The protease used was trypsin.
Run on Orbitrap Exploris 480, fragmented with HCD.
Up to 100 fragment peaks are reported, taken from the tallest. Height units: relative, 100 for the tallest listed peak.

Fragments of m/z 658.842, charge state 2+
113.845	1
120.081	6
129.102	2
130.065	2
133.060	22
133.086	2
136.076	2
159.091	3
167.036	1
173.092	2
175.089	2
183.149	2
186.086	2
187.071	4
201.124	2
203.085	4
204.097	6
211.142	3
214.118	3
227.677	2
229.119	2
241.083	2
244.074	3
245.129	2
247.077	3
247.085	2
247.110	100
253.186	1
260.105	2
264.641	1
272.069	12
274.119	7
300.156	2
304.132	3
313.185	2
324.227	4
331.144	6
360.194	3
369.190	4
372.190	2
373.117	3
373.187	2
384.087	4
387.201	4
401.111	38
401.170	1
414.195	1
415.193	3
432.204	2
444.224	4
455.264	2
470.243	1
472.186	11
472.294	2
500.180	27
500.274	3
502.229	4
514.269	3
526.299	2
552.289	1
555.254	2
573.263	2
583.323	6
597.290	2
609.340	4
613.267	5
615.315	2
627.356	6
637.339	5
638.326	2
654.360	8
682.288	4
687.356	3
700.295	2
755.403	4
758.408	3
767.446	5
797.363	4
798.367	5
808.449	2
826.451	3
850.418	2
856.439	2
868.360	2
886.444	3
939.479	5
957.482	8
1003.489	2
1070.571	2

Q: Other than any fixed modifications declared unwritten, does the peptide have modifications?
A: No.

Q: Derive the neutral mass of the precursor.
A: 1315.669 Da [(m/z − 1.00728) × 2].

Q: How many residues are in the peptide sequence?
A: The peptide is 12 residues long.

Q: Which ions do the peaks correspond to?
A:
| m/z | ion |
|---|---|
| 175.089 | a2 |
| 203.085 | b2 |
| 247.110 | y2 |
| 304.132 | b3 |
| 313.185 | int. QAL |
| 324.227 | int. PLL |
| 331.144 | int. MQA |
| 360.194 | y3 |
| 373.187 | int. LMQ |
| 444.224 | int. LMQA |
| 455.264 | int. PLLM |
| 514.269 | b5 |
| 583.323 | int. PLLMQ |
| 609.340 | b6-18 |
| 627.356 | b6 |
| 654.360 | int. PLLMQA |
| 886.444 | b8 |
| 939.479 | b9-18 |
| 957.482 | b9 |
| 1070.571 | b10 |

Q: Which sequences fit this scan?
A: MATPLLMQALPM
ID confidence: 99%

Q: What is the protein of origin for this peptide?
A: HLA class II histocompatibility antigen gamma chain (CD74, P04233), residues 109 to 120.